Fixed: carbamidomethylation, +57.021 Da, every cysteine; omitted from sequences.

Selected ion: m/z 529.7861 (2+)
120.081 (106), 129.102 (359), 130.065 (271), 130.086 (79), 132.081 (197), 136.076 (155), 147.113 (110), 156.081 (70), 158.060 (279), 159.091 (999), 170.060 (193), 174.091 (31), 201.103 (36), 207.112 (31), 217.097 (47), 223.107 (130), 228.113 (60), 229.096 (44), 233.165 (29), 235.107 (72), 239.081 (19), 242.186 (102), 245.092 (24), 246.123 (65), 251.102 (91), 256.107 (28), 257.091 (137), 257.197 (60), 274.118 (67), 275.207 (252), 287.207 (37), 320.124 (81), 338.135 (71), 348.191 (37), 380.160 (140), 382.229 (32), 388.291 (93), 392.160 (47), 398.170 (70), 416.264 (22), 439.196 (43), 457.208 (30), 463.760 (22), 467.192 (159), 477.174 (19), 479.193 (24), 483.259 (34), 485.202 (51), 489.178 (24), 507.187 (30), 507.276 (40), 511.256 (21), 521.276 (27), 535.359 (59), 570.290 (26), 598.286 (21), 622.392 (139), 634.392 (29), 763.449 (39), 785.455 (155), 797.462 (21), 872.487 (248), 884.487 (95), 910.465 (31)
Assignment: WSYSFIKK
Posterior probability: 99%
Mods: none; Precursor mass error: -1.9 ppm; Intensity explained: 64%
Annotation: 147.113: y1 +K, 275.207: y2 +K, 388.291: y3 +I, 535.359: y4 +F, 622.392: y5 +S, 785.455: y6 +Y, 872.487: y7 +S, 274.118: b2 +WS, 129.102: y1-H2O, 130.086: y1-NH3, 257.197: y2-H2O, 256.107: b2-H2O, 246.123: a2, 521.276: precursor-NH3++, 207.112: internal SF-CO, 217.097: internal SF-H2O, 223.107: internal SY-CO, 235.107: internal SF, 242.186: internal IK, 251.102: internal SY, 320.124: internal SYS-H2O, 338.135: internal SYS, 348.191: internal SFI, 380.160: internal YSF-H2O, 398.170: internal YSF, 485.202: internal SYSF, 511.256: internal YSFI, 120.081: Imm-F, 136.076: Imm-Y, 159.091: Imm-W

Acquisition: Sample conditions: run type: standard. Which fragmentation method? HCD. Material: synthetic peptides.